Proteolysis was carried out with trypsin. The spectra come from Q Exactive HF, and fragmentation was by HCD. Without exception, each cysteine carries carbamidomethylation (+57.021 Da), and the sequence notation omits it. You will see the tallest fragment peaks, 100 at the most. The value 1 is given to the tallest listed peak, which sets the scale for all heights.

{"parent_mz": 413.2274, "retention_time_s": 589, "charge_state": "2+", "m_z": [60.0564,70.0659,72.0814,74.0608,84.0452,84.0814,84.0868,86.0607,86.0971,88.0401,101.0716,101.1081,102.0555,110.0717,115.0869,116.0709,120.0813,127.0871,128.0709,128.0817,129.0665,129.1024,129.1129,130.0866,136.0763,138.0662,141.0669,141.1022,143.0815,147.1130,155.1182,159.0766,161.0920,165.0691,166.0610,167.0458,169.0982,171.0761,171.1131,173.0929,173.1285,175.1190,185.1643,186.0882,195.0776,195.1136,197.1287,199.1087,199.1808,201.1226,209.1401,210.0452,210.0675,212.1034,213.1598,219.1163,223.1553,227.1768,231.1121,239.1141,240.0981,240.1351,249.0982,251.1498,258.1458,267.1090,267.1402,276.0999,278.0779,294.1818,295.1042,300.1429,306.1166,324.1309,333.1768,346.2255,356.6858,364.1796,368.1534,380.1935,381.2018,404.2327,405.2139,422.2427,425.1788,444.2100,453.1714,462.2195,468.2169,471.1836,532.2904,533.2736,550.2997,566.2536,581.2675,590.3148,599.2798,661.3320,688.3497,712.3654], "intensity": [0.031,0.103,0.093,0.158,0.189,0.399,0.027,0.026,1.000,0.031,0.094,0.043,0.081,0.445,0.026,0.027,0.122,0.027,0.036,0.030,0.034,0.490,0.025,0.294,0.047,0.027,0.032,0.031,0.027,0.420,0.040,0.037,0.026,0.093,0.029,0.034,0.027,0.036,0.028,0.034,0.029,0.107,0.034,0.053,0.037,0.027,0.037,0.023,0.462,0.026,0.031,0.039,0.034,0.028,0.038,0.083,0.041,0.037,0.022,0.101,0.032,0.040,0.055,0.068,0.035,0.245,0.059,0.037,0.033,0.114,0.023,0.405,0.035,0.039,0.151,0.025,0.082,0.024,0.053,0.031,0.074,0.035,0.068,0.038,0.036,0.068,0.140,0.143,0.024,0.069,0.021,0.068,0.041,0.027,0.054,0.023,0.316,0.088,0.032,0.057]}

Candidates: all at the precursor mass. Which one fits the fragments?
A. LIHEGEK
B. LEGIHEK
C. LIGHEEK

Option A: LIHEGEK. Matched ions (b and y): 9 for A, 4 for B and 7 for C.

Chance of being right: 0.99
Annotation: 147.1130 [y1]; 333.1768 [y3]; 462.2195 [y4]; 599.2798 [y5]; 300.1429 [y5++]; 712.3654 [y6]; 356.6858 [y6++]; 227.1768 [b2]; 550.2997 [b5]; 129.1024 [y1-H2O]; 130.0866 [y1-NH3]; 258.1458 [y2-H2O]; 444.2100 [y4-H2O]; 581.2675 [y5-H2O]; 346.2255 [b3-H2O]; 532.2904 [b5-H2O]; 661.3320 [b6-H2O]; 199.1808 [a2]; 223.1553 [int IH-CO]; 239.1141 [int HE-CO]; 249.0982 [int HE-H2O]; 251.1498 [int IH]; 267.1090 [int HE]; 324.1309 [int HEG]; 380.1935 [int IHE]; 453.1714 [int HEGE]; 84.0452 [immonium E-H2O]; 84.0814 [immonium K-NH3]; 86.0971 [immonium L/I]; 101.1081 [immonium K]; 102.0555 [immonium E]; 110.0717 [immonium H]